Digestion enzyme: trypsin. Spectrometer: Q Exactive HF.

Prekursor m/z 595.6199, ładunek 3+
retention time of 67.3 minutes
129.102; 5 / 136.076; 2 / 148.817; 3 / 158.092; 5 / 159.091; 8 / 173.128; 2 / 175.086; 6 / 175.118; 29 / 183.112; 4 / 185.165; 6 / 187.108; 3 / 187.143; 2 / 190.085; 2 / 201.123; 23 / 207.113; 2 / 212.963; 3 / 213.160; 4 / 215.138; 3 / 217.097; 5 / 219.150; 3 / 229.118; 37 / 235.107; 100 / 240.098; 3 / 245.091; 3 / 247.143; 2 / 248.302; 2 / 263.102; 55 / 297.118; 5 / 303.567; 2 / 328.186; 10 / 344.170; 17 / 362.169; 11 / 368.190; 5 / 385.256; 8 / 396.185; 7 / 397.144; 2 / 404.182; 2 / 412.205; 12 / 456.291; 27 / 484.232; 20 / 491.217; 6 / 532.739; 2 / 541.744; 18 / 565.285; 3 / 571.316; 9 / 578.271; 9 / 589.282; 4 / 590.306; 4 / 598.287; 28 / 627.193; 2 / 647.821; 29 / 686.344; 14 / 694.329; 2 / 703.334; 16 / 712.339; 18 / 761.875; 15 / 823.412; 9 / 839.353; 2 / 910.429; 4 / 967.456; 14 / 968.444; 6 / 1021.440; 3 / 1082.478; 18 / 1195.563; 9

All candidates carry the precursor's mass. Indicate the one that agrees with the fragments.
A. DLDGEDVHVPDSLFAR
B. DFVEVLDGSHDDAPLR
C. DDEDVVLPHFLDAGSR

Final answer: B, DFVEVLDGSHDDAPLR. b and y ions that find a matching peak: 2 for A, 20 for B and 1 for C.

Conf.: confident
Fragment ions: a2 = 235.11, b2 = 263.10, internal-VE = 229.12, y1 = 175.12, y12++ = 647.82, y11++ = 598.29, y4 = 456.29, internal-VE-CO = 201.12, y9++ = 484.23, y10++ = 541.74, y13++ = 712.34, y10 = 1082.48, y13-H2O++ = 703.33, y14++ = 761.88, y6 = 686.34, y9 = 967.46, y7++ = 412.21, b3 = 362.17, internal-VEV = 328.19, y5 = 571.32, y7 = 823.41, y11 = 1195.56, y3 = 385.26, b4 = 491.22, internal-VL-CO = 185.17, y1-NH3 = 158.09, y8 = 910.43, y11-H2O++ = 589.28, internal-VL = 213.16, b2-H2O = 245.09, internal-FV-CO = 219.15, y10-H2O++ = 532.74, internal-FV = 247.14, internal-DGSH = 397.14